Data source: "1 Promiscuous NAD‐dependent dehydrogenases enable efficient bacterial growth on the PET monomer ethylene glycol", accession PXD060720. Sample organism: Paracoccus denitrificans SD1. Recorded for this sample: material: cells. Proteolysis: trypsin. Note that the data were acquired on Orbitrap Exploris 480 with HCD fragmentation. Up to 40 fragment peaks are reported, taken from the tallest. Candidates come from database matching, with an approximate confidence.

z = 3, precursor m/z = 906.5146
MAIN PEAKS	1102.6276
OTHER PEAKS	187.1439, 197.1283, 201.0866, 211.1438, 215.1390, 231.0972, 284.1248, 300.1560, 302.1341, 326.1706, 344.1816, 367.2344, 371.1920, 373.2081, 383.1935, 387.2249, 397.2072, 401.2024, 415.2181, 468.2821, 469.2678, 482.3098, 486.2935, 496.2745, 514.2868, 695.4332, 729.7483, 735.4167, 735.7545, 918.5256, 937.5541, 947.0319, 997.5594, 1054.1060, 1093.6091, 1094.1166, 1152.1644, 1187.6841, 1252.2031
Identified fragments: 482.3098 (y4), 695.4332 (y6 +GR), 937.5541 (y8 +LE), 918.5256 (y16^2), 947.0319 (y17^2 +G), 997.5594 (y18^2 +T), 1054.1060 (y19^2 +L), 1102.6276 (y20^2 +P), 1152.1644 (y21^2 +V), 1187.6841 (y22^2 +A), 1252.2031 (y23^2 +E), 215.1390 (b2 +LT), 344.1816 (b3 +E), 415.2181 (b4 +A), 514.2868 (b5 +V), 1093.6091 (y20-H2O^2), 1094.1166 (y20-NH3^2), 197.1283 (b2-H2O), 326.1706 (b3-H2O), 397.2072 (b4-H2O), 496.2745 (b5-H2O), 187.1439 (a2), 387.2249 (a4), 486.2935 (a5), 201.0866 (EA internal), 211.1438 (PL internal), 231.0972 (TE internal), 284.1248 (TEA-H2O internal), 300.1560 (EAV internal), 302.1341 (TEA internal), 401.2024 (TEAV internal)
Likeliest peptide: LTEAVPLTGGLMLELLELEGRPLPR 90%
Molecular formula: C122H209N31O36S
Theoretical neutral mass: 2716.5197 Da
Backbone bonds with an ion: 11 of 24
Protein: Ribonuclease R (rnr, A1B5Z3)
Position in protein: 694-718
Order not shown by the fragments: L1-T2, G10-E17, L18-E19, G20-R21, P22-R25